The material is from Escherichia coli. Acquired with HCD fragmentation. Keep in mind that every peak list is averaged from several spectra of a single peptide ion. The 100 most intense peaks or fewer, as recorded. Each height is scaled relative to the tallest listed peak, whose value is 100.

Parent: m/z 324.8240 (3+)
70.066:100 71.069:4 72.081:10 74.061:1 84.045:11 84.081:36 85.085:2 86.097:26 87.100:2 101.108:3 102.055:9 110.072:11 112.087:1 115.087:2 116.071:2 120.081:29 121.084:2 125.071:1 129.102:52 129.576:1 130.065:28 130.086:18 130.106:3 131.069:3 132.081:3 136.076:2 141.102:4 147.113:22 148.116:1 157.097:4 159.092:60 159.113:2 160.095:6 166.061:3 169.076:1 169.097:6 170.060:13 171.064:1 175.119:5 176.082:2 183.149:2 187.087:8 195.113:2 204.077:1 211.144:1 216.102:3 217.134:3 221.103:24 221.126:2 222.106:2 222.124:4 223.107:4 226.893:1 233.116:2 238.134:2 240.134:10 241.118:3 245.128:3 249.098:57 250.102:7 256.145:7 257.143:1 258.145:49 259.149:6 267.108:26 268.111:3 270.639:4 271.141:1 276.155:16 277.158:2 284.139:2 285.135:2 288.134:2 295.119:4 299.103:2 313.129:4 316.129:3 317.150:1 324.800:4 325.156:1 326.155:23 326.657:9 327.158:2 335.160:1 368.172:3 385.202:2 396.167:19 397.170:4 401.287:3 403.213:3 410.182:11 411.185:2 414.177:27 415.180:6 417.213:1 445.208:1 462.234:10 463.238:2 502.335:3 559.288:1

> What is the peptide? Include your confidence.
- EHFPWEK [98%]

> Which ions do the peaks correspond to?
y1 147.113; y1^2 74.061; y2 276.155; y3 462.234; y4 559.288; b2 267.108; b3 414.177; y1-H2O 129.102; y1-NH3 130.086; y2-H2O 258.145; y2-H2O^2 129.576; y3-NH3 445.208; y3-NH3^2 223.107; b2-H2O 249.098; b3-H2O 396.167; a1 102.055; internal FP-CO 217.134; internal FP 245.128; internal PW-CO 256.145; internal HF-CO 257.143; internal PW 284.139; internal HF 285.135; internal WE-CO 288.134; internal WE 316.129; imm P 70.066; imm E-H2O 84.045; imm K-NH3 84.081; imm K 101.108; imm H 110.072; imm F 120.081; imm W 159.092; imm P M+1 71.069; imm K-NH3 M+1 85.085; imm F M+1 121.084; y1 M+1 148.116; imm W M+1 160.095; b2-H2O M+1 250.102; y2-H2O M+1 259.149; b2 M+1 268.111; y2 M+1 277.158; b3-H2O M+1 397.170; b3 M+1 415.180; y3 M+1 463.238

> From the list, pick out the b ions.
b2 and b3.

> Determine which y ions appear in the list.
y1, y2, y3 and y4.